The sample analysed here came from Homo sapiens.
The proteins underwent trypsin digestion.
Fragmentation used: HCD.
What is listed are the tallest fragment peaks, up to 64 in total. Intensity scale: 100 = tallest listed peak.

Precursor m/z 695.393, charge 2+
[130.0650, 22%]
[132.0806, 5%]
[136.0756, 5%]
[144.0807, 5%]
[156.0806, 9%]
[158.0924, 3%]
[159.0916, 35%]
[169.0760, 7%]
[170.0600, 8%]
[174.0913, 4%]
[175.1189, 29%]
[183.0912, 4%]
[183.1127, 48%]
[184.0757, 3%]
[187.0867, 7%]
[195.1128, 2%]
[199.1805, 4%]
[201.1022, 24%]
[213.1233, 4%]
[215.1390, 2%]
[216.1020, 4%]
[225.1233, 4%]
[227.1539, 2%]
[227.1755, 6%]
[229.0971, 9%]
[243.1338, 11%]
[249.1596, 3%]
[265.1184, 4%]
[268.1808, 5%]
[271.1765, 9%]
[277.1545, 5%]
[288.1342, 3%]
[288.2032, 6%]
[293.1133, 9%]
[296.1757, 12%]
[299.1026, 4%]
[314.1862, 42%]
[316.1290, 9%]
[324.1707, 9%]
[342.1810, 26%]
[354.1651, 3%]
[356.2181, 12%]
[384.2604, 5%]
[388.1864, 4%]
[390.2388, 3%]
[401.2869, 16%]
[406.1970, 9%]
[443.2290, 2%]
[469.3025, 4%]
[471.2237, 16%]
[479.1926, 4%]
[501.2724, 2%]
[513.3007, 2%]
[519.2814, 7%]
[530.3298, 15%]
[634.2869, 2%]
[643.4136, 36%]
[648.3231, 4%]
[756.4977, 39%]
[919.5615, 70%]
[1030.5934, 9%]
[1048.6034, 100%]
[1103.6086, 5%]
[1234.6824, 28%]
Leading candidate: [Acetyl]-LWEYLLELLR 0.99
Modified residues: acetylation on the N-terminus
Monoisotopic mass: 1388.7704 Da
From protein: Spectrin beta chain, non-erythrocytic 1 (SPTBN1, Q01082)
Residues: 509-518
Organism: Homo sapiens
Measured neutral mass: 1388.771 Da
Annotation: [(136.08, "Y immonium"), (158.09, "y1-NH3"), (159.09, "W immonium"), (175.12, "y1"), (199.18, "int(LL-CO)"), (215.14, "int(LE-CO)"), (225.12, "int(LE-H2O)"), (227.18, "int(LL)"), (243.13, "int(LE)"), (249.16, "int(YL-CO)"), (265.12, "int(EY-CO)"), (271.18, "y2-NH3"), (277.15, "int(YL)"), (288.13, "int(WE-CO)"), (288.20, "y2"), (293.11, "int(EY)"), (314.19, "a2"), (316.13, "int(WE)"), (324.17, "b2-H2O"), (342.18, "b2"), (356.22, "int(LLE)"), (384.26, "y3-NH3"), (388.19, "int(EYL-H2O)"), (390.24, "int(YLL)"), (401.29, "y3"), (406.20, "int(EYL)"), (443.23, "a3"), (469.30, "int(LLEL)"), (471.22, "b3"), (479.19, "int(WEY)"), (513.30, "y4-NH3"), (519.28, "int(EYLL)"), (530.33, "y4"), (634.29, "b4"), (643.41, "y5"), (756.50, "y6"), (919.56, "y7"), (1030.59, "y8-H2O"), (1048.60, "y8"), (1234.68, "y9")]